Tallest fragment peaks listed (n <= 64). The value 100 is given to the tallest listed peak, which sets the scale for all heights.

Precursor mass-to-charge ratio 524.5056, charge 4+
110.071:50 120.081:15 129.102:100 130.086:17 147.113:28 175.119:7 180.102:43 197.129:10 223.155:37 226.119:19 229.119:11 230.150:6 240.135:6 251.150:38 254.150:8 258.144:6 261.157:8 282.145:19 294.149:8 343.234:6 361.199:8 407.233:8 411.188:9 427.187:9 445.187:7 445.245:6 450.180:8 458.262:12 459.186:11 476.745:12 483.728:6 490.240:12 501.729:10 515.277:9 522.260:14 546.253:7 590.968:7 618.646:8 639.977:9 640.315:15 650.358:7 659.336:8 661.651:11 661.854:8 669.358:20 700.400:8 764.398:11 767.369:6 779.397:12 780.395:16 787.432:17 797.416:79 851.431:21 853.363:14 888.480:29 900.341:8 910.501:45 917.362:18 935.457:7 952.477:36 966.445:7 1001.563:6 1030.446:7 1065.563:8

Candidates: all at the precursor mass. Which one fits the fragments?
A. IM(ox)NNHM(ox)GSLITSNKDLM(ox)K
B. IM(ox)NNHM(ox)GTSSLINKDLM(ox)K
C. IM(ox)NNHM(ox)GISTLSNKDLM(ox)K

The answer is A. A count of matched b and y ions gives 14 for A, 7 for B and 10 for C.

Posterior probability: 0.99
Labelled peaks: 110.071 is Imm-H | 129.102 is y1-H2O | 130.086 is y1-NH3 | 147.113 is y1 | 197.129 is b2-CH4SO | 230.150 is y2-CH4SO | 240.135 is int GSL-H2O | 258.144 is int GSL | 294.149 is y2 | 343.234 is y3-CH4SO | 407.233 is y3 | 450.180 is b8-H2O²⁺ | 458.262 is y4-CH4SO | 459.186 is b8²⁺ | 476.745 is y8²⁺ | 522.260 is y4 | 650.358 is y5 | 661.854 is y12²⁺ | 700.400 is y6-CH4SO | 764.398 is y6 | 787.432 is y7-CH4SO | 851.431 is y7 | 853.363 is b8-CH4SO | 888.480 is y8-CH4SO | 900.341 is b8-NH3 | 917.362 is b8 | 935.457 is y8-NH3 | 952.477 is y8 | 966.445 is b17-NH3²⁺ | 1001.563 is y9-CH4SO | 1030.446 is b9 | 1065.563 is y9